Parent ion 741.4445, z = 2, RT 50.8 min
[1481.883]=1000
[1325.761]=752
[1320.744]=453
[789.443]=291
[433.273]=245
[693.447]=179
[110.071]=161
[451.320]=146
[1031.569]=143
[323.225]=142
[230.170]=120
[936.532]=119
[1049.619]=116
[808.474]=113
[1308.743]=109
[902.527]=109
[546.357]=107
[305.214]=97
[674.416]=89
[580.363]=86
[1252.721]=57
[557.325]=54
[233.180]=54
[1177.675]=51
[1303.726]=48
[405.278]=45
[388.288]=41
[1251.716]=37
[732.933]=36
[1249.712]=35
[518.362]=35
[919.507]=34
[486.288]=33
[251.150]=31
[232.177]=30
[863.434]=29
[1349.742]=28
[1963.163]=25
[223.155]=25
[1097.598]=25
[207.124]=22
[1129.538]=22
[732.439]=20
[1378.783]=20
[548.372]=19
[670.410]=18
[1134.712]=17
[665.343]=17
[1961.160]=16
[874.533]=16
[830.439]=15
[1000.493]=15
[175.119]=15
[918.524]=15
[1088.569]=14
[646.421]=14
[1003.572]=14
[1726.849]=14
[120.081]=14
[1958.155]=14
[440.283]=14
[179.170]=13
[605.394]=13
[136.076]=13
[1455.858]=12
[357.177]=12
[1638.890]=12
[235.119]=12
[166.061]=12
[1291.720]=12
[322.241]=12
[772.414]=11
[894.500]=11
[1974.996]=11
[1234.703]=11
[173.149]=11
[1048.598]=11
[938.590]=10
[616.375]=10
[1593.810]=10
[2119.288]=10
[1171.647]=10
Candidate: [+304.2071]-QIQDLEK[+304.2071]
Assignment confidence: very likely, 95%
Runners-up: [+304.2071]-QLQDLEK[+304.2071] (long shot, 5%)
The I/L forms fit the peaks equally well.
Molecular formula: C53[13C]14H114N12[15N]4O20
Theoretical neutral mass: 1480.8746 Da
Precursor error: -0.1 ppm
Explained intensity: 52%
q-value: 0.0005
Measured neutral mass: 1480.874 Da
Fragment matches under the best match: 305.214 tag ion | 357.177 int IQD | 405.278 a1 | 433.273 b1 | 451.320 y1 | 518.362 a2 | 546.357 b2 | 580.363 y2 | 646.421 a3 | 674.416 b3 | 693.447 y3 | 732.439 prec-H2O^2 | 732.933 prec-NH3^2 | 772.414 b4-NH3 | 789.443 b4 | 808.474 y4 | 874.533 a5 | 902.527 b5 | 918.524 y5-H2O | 919.507 y5-NH3 | 936.532 y5 | 1003.572 a6 | 1031.569 b6 | 1049.619 y6 | 1481.883 prec

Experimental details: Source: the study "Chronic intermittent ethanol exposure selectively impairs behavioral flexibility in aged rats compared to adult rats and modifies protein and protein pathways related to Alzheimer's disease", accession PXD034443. Taxonomy: Rattus norvegicus. Sample details: material: hippocampus; time: young adult (8 weeks old at start); tmt mix: ethanol gavage and water gavage rats; fraction: 23. The enzyme used for digestion was trypsin. MS/MS acquired on Q Exactive HF.